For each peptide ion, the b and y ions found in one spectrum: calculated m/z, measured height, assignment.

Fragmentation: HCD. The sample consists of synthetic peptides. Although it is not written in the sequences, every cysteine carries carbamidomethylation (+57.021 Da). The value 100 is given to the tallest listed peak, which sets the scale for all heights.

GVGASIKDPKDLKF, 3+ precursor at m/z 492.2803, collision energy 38
```text
374.224, 100% = y6^2
166.086, 64% = y1
294.181, 58% = y2
157.097, 54% = b2
728.394, 41% = b8
214.119, 36% = b3
747.440, 35% = y6
650.387, 27% = y5
407.265, 24% = y3
522.292, 23% = y4
372.188, 11% = b5
659.872, 10% = y12^2
990.562, 10% = y8
285.156, 7% = b4
862.467, 7% = y7
495.785, 6% = y8^2
595.843, 5% = y10^2
325.697, 4% = y5^2
552.327, 2% = y9^2
613.367, 2% = b7
631.361, 2% = y11^2
1103.646, 2% = y9
1190.678, 1% = y10
```

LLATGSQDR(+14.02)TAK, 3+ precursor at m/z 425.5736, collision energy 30
```text
524.773, 100% = y10^2
489.254, 73% = y9^2
876.453, 52% = y8
438.730, 41% = y8^2
227.175, 24% = b2
581.315, 24% = y11^2
732.400, 16% = y6
147.113, 14% = y1
410.220, 14% = y7^2
977.501, 14% = y9
819.432, 13% = y7
604.341, 10% = y5
489.314, 8% = y4
218.150, 4% = y2
319.198, 4% = y3
1048.538, 3% = y10
366.704, 2% = y6^2
```

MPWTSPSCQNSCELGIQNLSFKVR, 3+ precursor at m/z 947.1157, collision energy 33
```text
1161.674, 100% = y10
991.568, 79% = y8
636.383, 47% = y5
863.510, 46% = y7
415.180, 33% = b3
1274.758, 33% = y11
175.119, 29% = y1
1119.044, 23% = y19^2
1104.652, 22% = y9
749.467, 19% = y6
402.282, 18% = y3
274.187, 16% = y2
1403.801, 15% = y12
549.351, 14% = y4
603.260, 13% = b5
516.228, 11% = b4
946.986, 10% = y16^2
1563.831, 10% = y13
229.101, 9% = b2
581.341, 8% = y10^2
1075.434, 8% = b9
1650.863, 8% = y14
787.344, 7% = b7
637.883, 5% = y11^2
1213.084, 5% = y21^2
1764.906, 5% = y15
496.288, 4% = y8^2
552.830, 4% = y9^2
1070.517, 4% = y18^2
1189.476, 4% = b10
432.259, 3% = y7^2
1027.001, 3% = y17^2
```

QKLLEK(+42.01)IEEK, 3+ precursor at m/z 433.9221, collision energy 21
```text
518.282, 100% = y4
405.198, 56% = y3
688.388, 39% = y5
276.155, 34% = y2
344.697, 31% = y5^2
612.372, 30% = b5
391.742, 22% = b6^2
586.350, 20% = y9^2
259.645, 17% = y4^2
147.113, 16% = y1
817.430, 16% = y6
409.219, 14% = y6^2
577.327, 9% = b9^2
522.303, 7% = y8^2
782.477, 7% = b6
465.761, 6% = y7^2
512.805, 6% = b8^2
448.284, 5% = b7^2
930.514, 5% = y7
306.689, 4% = b5^2
483.329, 4% = b4
370.245, 3% = b3
1043.598, 3% = y8
242.168, 1% = b4^2
257.161, 1% = b2
```

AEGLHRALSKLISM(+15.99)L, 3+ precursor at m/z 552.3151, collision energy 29
```text
727.929, 100% = y13^2
201.087, 36% = b2
642.876, 29% = y11^2
645.388, 18% = b12^2
792.451, 17% = y14^2
132.102, 15% = y1
588.846, 15% = b11^2
762.422, 15% = b14^2
258.108, 14% = b3
366.169, 14% = y3
688.904, 12% = b13^2
279.137, 9% = y2
424.741, 9% = b8^2
532.304, 8% = b10^2
574.347, 8% = y10^2
368.198, 7% = b7^2
332.680, 6% = b6^2
699.419, 6% = y12^2
807.464, 6% = y7
479.253, 4% = y4
468.257, 3% = b9^2
508.251, 3% = b5
592.337, 3% = y5
848.474, 3% = b8
371.193, 2% = b4
735.390, 2% = b7
920.549, 2% = y8
664.353, 1% = b6
720.432, 1% = y6
```

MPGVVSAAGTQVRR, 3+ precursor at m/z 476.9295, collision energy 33
```text
600.844, 100% = y12^2
649.370, 78% = y13^2
522.799, 60% = y10^2
473.265, 37% = y9^2
572.333, 22% = y11^2
175.119, 10% = y1
429.749, 6% = y8^2
286.122, 5% = b3
229.101, 4% = b2
394.230, 3% = y7^2
945.522, 3% = y9
385.190, 2% = b4
716.416, 2% = y6
787.453, 2% = y7
1044.591, 2% = y10
358.712, 1% = y6^2
```

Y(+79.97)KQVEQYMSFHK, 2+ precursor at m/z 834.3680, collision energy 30
```text
372.132, 100% = b2
1069.477, 86% = y8
1168.546, 71% = y9
284.172, 56% = y2
812.376, 48% = y6
518.272, 46% = y4
1296.604, 46% = y10
599.259, 45% = b4
500.190, 44% = b3
649.313, 44% = y5
940.435, 36% = y7
761.315, 25% = b11^2
712.853, 24% = y11^2
431.240, 20% = y3
728.302, 19% = b5
856.360, 19% = b6
1150.464, 17% = b8
1019.423, 15% = b7
147.113, 12% = y1
1384.564, 11% = b10
```

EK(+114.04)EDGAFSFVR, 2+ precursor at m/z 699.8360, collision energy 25
```text
1027.484, 100% = y9
898.442, 58% = y8
655.356, 45% = y5
783.415, 44% = y7
508.288, 34% = y4
372.188, 24% = b2
635.315, 20% = y10^2
175.119, 18% = y1
421.256, 13% = y3
501.230, 13% = b3
274.187, 12% = y2
726.393, 9% = y6
616.257, 5% = b4
744.316, 5% = b6
891.384, 3% = b7
1224.553, 3% = b10
```

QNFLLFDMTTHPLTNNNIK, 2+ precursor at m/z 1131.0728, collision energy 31
```text
913.510, 100% = y8
390.177, 65% = b3
243.109, 43% = b2
1645.800, 27% = y14
503.261, 26% = b4
1498.732, 22% = y13
703.373, 20% = y6
1050.569, 18% = y9
1252.664, 16% = y11
1758.884, 16% = y15
1151.617, 15% = y10
1383.705, 15% = y12
602.326, 12% = y5
488.283, 10% = y4
374.240, 9% = y3
147.113, 8% = y1
616.345, 7% = b5
878.441, 7% = b7
816.457, 5% = y7
823.404, 5% = y14^2
1010.022, 5% = y17^2
1348.635, 5% = b11
260.197, 4% = y2
879.946, 4% = y15^2
1067.043, 3% = y18^2
```

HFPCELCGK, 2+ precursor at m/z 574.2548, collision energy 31
```text
863.375, 100% = y7
285.135, 75% = b2
364.165, 14% = y3
1010.443, 12% = y8
432.191, 9% = y7^2
477.249, 8% = y4
766.322, 6% = y6
204.134, 5% = y2
606.292, 5% = y5
147.113, 4% = y1
505.725, 4% = y8^2
671.261, 3% = b5
784.345, 3% = b6
944.375, 1% = b7
```

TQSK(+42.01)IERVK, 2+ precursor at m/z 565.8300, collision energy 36
```text
901.547, 100% = y7
230.114, 35% = b2
644.409, 33% = y5
531.325, 21% = y4
814.515, 20% = y6
147.113, 13% = y1
402.282, 13% = y3
451.277, 8% = y7^2
515.306, 6% = y8^2
885.479, 6% = b7
246.181, 4% = y2
317.146, 4% = b3
487.251, 2% = b4
1029.605, 2% = y8
```

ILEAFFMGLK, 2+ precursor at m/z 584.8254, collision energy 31
```text
942.475, 100% = y8
227.175, 40% = b2
813.433, 40% = y7
1055.559, 29% = y9
742.396, 19% = y6
595.327, 17% = y5
317.218, 15% = y3
448.259, 14% = y4
356.218, 6% = b3
147.113, 5% = y1
260.197, 2% = y2
371.701, 2% = y6^2
427.255, 1% = b4
```